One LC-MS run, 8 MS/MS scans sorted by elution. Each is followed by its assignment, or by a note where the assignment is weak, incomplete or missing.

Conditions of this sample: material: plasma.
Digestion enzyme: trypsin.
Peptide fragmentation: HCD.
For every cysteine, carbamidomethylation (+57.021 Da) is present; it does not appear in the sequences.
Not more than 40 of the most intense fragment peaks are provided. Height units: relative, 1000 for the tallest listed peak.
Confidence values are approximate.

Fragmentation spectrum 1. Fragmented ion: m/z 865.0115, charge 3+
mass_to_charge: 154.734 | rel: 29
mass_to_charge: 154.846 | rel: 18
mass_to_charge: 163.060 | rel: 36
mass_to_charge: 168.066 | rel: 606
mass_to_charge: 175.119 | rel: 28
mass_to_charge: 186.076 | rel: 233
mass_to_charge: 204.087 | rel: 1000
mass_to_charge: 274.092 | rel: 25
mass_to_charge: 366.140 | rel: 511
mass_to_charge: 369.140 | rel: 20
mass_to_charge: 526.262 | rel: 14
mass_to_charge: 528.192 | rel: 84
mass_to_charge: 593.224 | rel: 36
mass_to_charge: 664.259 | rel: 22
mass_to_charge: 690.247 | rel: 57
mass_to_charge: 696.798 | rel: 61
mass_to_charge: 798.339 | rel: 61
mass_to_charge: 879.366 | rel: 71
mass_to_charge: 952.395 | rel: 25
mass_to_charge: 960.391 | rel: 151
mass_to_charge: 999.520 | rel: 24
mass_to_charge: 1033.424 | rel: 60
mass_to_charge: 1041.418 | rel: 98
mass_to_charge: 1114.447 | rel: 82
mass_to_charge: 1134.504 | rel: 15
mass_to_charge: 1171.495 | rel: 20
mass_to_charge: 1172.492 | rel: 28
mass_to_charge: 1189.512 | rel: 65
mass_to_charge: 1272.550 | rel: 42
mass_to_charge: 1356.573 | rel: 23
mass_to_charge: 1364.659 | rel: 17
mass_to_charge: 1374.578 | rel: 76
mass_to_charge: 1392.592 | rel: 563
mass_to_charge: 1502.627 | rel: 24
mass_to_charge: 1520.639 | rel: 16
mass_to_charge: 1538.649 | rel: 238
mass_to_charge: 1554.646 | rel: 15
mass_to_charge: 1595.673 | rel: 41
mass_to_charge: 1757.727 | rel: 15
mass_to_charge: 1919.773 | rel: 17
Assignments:
| m/z | ion |
|---|---|
| 168.066 | ox HexNAc-2H2O |
| 175.119 | y1 |
| 186.076 | ox HexNAc-H2O |
| 204.087 | ox HexNAc |
| 366.140 | ox HexHexNAc |
| 369.140 | b3-18 |
| 526.262 | y4 |
| 528.192 | ox Hex2HexNAc |
| 664.259 | b5 |
| 696.798 | Y1^2 |
| 798.339 | Y2^2 |
| 879.366 | Y3^2 |
| 960.391 | Y4^2 |
| 1041.418 | Y5^2 |
| 1189.512 | Y0 |
| 1392.592 | Y1 |
| 1538.649 | Y1+Fuc |
| 1595.673 | Y2 |
| 1757.727 | Y3 |
| 1919.773 | Y4 |
Interpretation: EEQYN[Glycan:HexNAc3Hex4Fuc1]STYR [fairly high]
Precursor mass error: +0.2 ppm
Backbone bonds with an ion: 2 of 8

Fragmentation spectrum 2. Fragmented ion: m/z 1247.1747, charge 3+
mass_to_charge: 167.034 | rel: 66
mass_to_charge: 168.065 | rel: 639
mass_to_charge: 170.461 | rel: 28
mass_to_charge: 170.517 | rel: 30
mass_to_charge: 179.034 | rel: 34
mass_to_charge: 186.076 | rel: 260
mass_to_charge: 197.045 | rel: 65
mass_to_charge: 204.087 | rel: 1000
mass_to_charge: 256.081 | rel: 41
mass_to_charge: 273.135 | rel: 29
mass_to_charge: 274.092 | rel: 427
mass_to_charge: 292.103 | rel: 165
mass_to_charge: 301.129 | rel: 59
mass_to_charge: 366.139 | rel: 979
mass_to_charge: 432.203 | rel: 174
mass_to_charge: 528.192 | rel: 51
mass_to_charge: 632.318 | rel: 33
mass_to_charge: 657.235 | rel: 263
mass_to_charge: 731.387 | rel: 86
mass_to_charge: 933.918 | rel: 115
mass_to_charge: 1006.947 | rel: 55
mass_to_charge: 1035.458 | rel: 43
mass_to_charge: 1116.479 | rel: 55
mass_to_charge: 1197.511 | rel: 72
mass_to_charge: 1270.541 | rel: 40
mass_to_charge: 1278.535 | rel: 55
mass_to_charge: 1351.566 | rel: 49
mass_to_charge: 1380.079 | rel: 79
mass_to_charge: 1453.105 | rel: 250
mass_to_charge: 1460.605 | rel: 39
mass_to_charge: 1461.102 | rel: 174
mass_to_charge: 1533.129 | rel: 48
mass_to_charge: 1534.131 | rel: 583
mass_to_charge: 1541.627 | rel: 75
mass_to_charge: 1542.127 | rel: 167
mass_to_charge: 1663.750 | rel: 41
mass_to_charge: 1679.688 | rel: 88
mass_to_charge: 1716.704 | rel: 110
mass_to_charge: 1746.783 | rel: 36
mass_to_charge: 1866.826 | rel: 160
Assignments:
| m/z | ion |
|---|---|
| 168.065 | ox HexNAc-2H2O |
| 186.076 | ox HexNAc-H2O |
| 204.087 | ox HexNAc |
| 273.135 | a2 |
| 274.092 | ox NeuAc-H2O |
| 292.103 | ox NeuAc |
| 301.129 | b2 |
| 366.139 | ox HexHexNAc |
| 432.203 | y3 |
| 528.192 | ox Hex2HexNAc |
| 632.318 | y5 |
| 657.235 | ox HexHexNAcNeuAc |
| 731.387 | y6 |
| 933.918 | Y1^2 |
| 1035.458 | Y2^2 |
| 1116.479 | b10-17 |
| 1197.511 | Y4^2 |
| 1278.535 | Y5^2 |
| 1663.750 | Y0 |
| 1866.826 | Y1 |
Interpretation: HYTNSSQDVTVPCR carrying about 2076 Da of N-glycan of unsettled composition [fairly high]

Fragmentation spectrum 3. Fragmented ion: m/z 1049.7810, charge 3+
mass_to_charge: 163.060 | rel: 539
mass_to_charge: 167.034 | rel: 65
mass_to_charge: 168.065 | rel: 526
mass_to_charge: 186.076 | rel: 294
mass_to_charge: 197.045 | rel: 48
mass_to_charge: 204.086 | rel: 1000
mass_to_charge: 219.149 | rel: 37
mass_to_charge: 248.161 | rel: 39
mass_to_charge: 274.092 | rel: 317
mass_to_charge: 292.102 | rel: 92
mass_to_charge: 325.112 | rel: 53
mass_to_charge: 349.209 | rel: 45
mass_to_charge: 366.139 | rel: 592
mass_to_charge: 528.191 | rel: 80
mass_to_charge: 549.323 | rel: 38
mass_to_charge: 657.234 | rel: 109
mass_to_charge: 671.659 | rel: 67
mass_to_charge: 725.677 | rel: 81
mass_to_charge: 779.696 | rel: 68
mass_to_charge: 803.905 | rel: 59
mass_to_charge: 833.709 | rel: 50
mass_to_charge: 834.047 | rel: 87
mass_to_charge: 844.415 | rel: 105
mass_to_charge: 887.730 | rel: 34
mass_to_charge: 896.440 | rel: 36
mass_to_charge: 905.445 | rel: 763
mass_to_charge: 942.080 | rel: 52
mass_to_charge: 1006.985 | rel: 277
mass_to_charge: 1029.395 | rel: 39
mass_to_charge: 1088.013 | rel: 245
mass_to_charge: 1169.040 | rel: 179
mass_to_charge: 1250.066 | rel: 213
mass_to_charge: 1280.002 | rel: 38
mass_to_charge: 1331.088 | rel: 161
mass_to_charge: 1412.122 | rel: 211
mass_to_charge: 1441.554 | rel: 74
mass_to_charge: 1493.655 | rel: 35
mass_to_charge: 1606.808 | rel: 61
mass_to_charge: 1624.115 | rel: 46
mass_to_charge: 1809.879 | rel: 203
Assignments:
| m/z | ion |
|---|---|
| 168.065 | ox HexNAc-2H2O |
| 186.076 | ox HexNAc-H2O |
| 204.086 | ox HexNAc |
| 219.149 | a2 |
| 248.161 | y2 |
| 349.209 | y3 |
| 366.139 | ox HexHexNAc |
| 528.191 | ox Hex2HexNAc |
| 549.323 | y5 |
| 671.659 | Y2^3 |
| 725.677 | Y3^3 |
| 779.696 | Y4^3 |
| 803.905 | Y0^2 |
| 833.709 | Y5^3 |
| 834.047 | Y5^3 isotope |
| 905.445 | Y1^2 |
| 1006.985 | Y2^2 |
| 1088.013 | Y3^2 |
| 1169.040 | Y4^2 |
| 1250.066 | Y5^2 |
| 1606.808 | Y0 |
| 1809.879 | Y1 |
Interpretation: FVEGSHNSTVSLTTK, glycosylated (about 1541 Da of glycan, composition uncertain) [fairly high]

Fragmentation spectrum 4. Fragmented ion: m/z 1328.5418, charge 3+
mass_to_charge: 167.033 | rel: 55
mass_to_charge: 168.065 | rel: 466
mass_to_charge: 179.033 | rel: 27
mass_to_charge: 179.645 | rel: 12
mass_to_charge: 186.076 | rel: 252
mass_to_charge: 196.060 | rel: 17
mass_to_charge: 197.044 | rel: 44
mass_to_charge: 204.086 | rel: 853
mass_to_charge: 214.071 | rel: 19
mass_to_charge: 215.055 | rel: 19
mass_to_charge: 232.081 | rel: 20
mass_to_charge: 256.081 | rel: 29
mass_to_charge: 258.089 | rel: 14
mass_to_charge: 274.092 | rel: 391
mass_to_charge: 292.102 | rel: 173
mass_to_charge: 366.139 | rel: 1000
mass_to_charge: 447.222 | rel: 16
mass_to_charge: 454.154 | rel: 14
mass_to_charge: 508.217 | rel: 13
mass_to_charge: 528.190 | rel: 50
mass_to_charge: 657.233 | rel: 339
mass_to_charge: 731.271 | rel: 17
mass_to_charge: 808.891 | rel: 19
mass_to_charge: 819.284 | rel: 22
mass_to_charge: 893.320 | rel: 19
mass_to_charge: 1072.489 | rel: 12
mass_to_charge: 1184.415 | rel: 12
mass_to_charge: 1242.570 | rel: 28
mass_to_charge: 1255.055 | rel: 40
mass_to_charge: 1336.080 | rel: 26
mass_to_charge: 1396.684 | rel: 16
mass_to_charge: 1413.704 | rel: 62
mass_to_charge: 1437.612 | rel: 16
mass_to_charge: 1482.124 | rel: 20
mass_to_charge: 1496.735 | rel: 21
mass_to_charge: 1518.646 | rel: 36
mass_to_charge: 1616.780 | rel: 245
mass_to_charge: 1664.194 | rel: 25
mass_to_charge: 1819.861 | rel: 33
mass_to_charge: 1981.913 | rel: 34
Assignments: nothing assigned
Interpretation: no peptide assigned

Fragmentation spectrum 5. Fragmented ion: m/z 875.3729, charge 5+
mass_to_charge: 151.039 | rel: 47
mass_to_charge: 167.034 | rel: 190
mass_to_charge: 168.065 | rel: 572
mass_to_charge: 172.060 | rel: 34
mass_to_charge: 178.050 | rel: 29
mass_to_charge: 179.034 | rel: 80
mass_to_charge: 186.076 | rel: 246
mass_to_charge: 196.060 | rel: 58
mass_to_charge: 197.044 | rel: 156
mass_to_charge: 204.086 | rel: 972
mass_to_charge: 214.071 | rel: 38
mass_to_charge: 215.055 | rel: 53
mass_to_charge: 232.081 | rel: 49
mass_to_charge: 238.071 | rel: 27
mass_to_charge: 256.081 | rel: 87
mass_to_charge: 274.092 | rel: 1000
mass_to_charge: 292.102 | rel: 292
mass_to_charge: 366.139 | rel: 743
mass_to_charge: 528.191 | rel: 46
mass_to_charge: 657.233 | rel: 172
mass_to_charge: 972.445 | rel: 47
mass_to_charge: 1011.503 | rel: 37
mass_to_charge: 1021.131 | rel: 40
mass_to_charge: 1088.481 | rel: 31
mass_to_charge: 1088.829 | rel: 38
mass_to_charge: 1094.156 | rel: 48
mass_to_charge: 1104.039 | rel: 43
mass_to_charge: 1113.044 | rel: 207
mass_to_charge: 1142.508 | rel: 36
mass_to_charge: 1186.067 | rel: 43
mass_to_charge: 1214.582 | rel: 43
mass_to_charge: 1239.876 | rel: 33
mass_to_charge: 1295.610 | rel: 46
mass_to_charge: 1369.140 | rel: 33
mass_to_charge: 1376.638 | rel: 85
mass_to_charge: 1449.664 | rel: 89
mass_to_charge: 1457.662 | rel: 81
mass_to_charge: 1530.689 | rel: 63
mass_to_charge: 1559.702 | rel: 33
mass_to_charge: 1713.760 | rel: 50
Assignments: nothing assigned
Interpretation: no reliable match

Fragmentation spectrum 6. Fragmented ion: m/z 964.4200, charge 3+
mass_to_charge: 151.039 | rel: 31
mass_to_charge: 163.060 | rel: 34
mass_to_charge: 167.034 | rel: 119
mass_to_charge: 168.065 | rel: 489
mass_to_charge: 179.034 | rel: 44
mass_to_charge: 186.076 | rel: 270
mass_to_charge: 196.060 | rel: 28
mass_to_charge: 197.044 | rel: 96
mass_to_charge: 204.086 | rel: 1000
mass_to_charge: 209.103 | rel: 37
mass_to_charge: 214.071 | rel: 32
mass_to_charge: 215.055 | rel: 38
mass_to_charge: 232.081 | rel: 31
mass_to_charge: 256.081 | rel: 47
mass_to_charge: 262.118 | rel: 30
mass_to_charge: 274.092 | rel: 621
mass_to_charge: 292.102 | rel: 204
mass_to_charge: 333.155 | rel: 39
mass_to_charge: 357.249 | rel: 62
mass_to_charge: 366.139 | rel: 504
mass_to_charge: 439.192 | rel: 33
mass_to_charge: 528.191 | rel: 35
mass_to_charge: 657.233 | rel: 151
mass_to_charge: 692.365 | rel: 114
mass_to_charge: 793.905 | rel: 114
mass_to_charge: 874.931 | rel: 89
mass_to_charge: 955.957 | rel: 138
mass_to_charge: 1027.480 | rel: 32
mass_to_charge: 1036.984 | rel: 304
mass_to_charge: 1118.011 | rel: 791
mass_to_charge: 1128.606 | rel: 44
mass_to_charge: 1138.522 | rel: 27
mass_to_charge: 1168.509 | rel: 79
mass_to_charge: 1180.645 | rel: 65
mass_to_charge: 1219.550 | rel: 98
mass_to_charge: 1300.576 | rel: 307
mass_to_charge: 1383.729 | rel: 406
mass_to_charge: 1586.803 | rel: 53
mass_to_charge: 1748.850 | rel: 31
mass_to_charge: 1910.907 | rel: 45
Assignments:
| m/z | ion |
|---|---|
| 168.065 | ox HexNAc-2H2O |
| 186.076 | ox HexNAc-H2O |
| 204.086 | ox HexNAc |
| 209.103 | b2 |
| 274.092 | ox NeuAc-H2O |
| 292.102 | ox NeuAc |
| 357.249 | y3 |
| 366.139 | ox HexHexNAc |
| 528.191 | ox Hex2HexNAc |
| 657.233 | ox HexHexNAcNeuAc |
| 692.365 | Y1^2 |
| 793.905 | Y2^2 |
| 874.931 | Y3^2 |
| 955.957 | Y4^2 |
| 1036.984 | Y5^2 |
| 1180.645 | Y0 |
| 1383.729 | Y1 |
| 1586.803 | Y2 |
| 1748.850 | Y3 |
| 1910.907 | Y4 |
Interpretation: HAN[Glycan:HexNAc3Hex5NeuAc1]WTLTPLK [fairly high]
Precursor mass error: +0.2 ppm
Backbone bonds with an ion: 2 of 9

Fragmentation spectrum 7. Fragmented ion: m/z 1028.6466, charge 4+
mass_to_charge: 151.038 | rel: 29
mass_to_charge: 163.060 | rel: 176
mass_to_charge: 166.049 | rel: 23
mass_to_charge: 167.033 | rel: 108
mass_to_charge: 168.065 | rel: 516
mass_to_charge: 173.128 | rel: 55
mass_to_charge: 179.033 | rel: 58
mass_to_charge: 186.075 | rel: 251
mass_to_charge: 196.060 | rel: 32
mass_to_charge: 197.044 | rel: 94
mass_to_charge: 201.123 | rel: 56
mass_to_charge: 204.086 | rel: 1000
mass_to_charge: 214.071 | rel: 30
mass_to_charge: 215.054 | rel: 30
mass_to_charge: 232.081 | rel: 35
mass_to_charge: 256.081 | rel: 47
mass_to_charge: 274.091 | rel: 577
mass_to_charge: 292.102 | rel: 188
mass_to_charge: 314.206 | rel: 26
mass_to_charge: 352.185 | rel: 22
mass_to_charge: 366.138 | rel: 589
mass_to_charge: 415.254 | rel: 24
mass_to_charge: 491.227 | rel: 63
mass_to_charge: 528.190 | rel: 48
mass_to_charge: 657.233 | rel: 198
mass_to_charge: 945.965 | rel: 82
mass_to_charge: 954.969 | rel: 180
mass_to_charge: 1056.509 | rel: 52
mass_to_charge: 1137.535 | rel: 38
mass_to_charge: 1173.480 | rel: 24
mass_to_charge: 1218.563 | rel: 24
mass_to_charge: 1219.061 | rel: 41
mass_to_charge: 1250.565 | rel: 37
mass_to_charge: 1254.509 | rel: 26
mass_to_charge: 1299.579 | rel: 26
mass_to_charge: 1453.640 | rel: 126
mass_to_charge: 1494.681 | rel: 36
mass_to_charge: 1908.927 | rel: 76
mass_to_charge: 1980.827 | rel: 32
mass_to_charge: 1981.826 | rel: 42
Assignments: nothing assigned
Interpretation: no confident match

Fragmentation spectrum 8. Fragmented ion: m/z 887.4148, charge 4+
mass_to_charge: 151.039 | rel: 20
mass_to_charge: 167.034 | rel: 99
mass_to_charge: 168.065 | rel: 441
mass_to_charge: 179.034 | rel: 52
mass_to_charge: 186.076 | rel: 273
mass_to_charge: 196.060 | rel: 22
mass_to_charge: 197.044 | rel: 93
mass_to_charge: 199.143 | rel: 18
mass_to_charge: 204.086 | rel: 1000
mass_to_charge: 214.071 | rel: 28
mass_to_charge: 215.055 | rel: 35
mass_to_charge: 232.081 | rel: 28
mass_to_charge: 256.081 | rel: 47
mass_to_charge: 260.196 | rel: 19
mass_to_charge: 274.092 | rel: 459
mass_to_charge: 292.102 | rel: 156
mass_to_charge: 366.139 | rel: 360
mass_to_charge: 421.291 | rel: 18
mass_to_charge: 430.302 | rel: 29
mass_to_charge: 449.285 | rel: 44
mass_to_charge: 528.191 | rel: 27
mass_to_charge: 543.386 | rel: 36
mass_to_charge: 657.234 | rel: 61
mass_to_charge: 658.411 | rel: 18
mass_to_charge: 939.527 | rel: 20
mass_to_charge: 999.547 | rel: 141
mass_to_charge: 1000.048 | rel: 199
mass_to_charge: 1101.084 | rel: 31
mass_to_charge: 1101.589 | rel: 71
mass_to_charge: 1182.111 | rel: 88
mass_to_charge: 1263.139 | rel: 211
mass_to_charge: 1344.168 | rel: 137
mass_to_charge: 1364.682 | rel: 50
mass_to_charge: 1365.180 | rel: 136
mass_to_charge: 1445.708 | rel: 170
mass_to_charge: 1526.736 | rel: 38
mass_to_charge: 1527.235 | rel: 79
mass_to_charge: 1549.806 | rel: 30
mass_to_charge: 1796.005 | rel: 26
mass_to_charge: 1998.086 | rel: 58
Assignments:
| m/z | ion |
|---|---|
| 168.065 | ox HexNAc-2H2O |
| 186.076 | ox HexNAc-H2O |
| 199.143 | b2 |
| 204.086 | ox HexNAc |
| 260.196 | y2 |
| 274.092 | ox NeuAc-H2O |
| 292.102 | ox NeuAc |
| 366.139 | ox HexHexNAc |
| 421.291 | a4 |
| 430.302 | y4 |
| 449.285 | b4 |
| 528.191 | ox Hex2HexNAc |
| 543.386 | y5 |
| 657.234 | ox HexHexNAcNeuAc |
| 658.411 | y6 |
| 999.547 | Y1^2 |
| 1000.048 | Y1^2 isotope |
| 1101.084 | Y2^2 |
| 1101.589 | Y2^2 isotope |
| 1182.111 | Y3^2 |
| 1263.139 | Y4^2 |
| 1344.168 | Y5^2 |
| 1998.086 | Y1 |
Interpretation: VVLHPN[Glycan:HexNAc4Hex4NeuAc1]YSQVDIGLIK [fairly high]
Precursor mass error: +0.5 ppm
Backbone bonds with an ion: 6 of 15